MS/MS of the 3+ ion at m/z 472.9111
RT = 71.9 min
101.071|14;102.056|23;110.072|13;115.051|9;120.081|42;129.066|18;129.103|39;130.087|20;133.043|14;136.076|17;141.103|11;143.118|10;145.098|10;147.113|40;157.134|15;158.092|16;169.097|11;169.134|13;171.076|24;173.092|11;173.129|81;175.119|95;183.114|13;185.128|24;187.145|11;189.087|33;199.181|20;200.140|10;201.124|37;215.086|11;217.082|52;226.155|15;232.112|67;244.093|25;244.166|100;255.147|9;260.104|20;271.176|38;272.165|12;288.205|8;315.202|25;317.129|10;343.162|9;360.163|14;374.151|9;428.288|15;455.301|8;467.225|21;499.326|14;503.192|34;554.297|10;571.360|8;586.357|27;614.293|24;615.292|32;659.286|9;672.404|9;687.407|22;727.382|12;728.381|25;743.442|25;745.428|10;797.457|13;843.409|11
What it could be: {"C[Carbamidomethyl]VGGEVGATSALAPK": "near certain, 99%"}
Formula: C59H101N17O21S; Theoretical neutral mass: 1415.7079 Da; Cleavages seen: 12 of 14; From protein: Large ribosomal subunit protein uL11 (rpl-12, P61866); Taxon: Caenorhabditis elegans; Residues the ladder does not order: C1-V2, V6-G7
Interpreted peaks: 244.166: y(2) | 232.112: a(2) | 147.113: y(1) | 129.103: y(1)-H2O | 503.192: b(5) | 586.357: y(6) | 315.202: y(3) | 244.093: GGE internal | 102.056: imm(E) | 687.407: y(7) | 130.087: y(1)-NH3 | 260.104: b(2) | 428.288: y(4) | 226.155: y(2)-H2O | 499.326: y(5) | 133.043: a(1) | 797.457: y(9)-H2O | 317.129: b(3) | 343.162: VGGE internal | 659.286: b(7) | 374.151: b(4)

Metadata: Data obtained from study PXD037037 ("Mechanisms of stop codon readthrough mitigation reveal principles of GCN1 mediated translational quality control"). Species in the dataset: Caenorhabditis elegans and Homo sapiens. The digestion used trypsin. Instrument: Q Exactive HF; fragmentation: HCD.